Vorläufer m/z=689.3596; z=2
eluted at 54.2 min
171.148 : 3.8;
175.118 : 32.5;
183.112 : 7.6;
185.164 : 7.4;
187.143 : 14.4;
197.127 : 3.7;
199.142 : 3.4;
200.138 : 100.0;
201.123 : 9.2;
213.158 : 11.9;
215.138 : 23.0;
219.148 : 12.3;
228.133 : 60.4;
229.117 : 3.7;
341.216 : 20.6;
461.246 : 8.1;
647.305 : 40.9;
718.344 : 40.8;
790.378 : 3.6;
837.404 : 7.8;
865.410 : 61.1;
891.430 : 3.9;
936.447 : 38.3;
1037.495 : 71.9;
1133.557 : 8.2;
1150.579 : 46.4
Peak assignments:
y1 +R	175.118
y4 +SQA	461.246
y6 +GE	647.305
y7 +A	718.344
y8 +F	865.410
y9 +A	936.447
y10 +T	1037.495
y11 +L	1150.579
b2 +NL	228.133
b3 +L	341.216
y11-NH3	1133.557
a2	200.138
int(LT-CO)	187.143
int(LT-H2O)	197.127
int(LT)	215.138
Assignment: NLLTAFAGESQAR - uncertain; else NILTAFAGESQAR - uncertain
Observed mass: 1376.705 Da

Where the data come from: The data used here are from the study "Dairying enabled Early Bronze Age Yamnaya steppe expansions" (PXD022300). Conditions of this sample: organism: Homo sapiens; material: dental calculus (ancient). The sample was digested using trypsin. Data acquired on Q Exactive HF.